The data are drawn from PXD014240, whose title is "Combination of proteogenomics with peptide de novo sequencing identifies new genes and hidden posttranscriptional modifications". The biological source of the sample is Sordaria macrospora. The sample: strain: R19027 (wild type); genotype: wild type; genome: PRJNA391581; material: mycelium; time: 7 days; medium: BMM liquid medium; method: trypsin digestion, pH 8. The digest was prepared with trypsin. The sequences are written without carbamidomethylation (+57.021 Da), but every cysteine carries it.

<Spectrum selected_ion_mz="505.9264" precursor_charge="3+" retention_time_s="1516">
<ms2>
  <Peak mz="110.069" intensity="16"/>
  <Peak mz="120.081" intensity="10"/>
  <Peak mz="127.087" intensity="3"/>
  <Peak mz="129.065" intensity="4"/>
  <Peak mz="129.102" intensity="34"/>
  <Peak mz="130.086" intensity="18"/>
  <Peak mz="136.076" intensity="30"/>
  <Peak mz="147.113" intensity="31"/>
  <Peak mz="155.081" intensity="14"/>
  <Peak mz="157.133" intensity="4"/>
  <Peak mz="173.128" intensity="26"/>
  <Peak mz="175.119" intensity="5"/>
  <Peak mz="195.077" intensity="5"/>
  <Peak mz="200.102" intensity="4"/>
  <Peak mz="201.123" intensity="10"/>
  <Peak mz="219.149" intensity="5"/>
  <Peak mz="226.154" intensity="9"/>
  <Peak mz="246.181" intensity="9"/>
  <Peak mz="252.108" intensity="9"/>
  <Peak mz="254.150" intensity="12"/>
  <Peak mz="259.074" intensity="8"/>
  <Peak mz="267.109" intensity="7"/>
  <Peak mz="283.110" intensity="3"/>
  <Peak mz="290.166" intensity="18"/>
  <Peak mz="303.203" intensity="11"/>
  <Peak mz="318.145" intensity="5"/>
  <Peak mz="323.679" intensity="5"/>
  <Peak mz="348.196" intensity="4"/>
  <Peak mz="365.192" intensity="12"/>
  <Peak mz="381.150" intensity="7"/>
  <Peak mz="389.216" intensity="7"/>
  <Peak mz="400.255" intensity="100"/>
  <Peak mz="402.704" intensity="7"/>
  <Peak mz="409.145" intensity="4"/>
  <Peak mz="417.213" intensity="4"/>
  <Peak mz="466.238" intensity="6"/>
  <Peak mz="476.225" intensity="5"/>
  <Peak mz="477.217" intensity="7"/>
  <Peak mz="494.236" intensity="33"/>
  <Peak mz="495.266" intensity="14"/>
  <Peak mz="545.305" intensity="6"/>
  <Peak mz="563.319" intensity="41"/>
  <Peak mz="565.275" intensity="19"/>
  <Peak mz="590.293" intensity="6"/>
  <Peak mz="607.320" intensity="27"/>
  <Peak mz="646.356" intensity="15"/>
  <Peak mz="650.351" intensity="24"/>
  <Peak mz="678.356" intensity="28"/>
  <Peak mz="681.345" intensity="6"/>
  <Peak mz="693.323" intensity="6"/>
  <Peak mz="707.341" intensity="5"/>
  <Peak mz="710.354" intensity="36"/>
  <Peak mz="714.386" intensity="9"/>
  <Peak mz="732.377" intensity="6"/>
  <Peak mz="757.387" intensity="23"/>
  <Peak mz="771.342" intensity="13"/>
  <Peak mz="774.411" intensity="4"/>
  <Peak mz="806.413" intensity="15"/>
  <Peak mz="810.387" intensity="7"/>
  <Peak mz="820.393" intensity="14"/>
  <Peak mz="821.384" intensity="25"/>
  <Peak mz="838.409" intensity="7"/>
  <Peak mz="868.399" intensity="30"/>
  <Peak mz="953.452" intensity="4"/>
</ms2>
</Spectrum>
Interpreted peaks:
* 127.087 = int. PG-CO
* 129.102 = y1-H2O
* 130.086 = y1-NH3
* 136.076 = immonium Y
* 147.113 = y1
* 155.081 = int. PG
* 200.102 = int. AQ
* 246.181 = y2
* 252.108 = int. NH
* 254.150 = int. PGV
* 267.109 = int. HE
* 303.203 = y3
* 318.145 = int. YPG
* 365.192 = b3
* 381.150 = int. NHE
* 400.255 = y4
* 417.213 = int. YPGV
* 466.238 = a4
* 476.225 = b4-H2O
* 494.236 = b4
* 563.319 = y5
* 590.293 = b5-NH3
* 607.320 = b5
* 646.356 = y6-CH4SO
* 678.356 = b6
* 693.323 = y6-NH3
* 710.354 = y6
* 774.411 = y7-CH4SO
* 806.413 = b7
* 821.384 = y7-NH3
* 838.409 = y7
* 953.452 = b8
Top candidate: LNHELAQM[Oxidation]YPGVK, probability 99%
Mods: oxidation on M8 | Precursor error: +1.5 ppm | Backbone bonds with an ion: 10 of 12 | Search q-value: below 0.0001 | Source protein: Actin-related protein 4 (SMACR_05805, A0A8S8ZLA6) | Residues: 401-413 | Observed mass: 1514.757 Da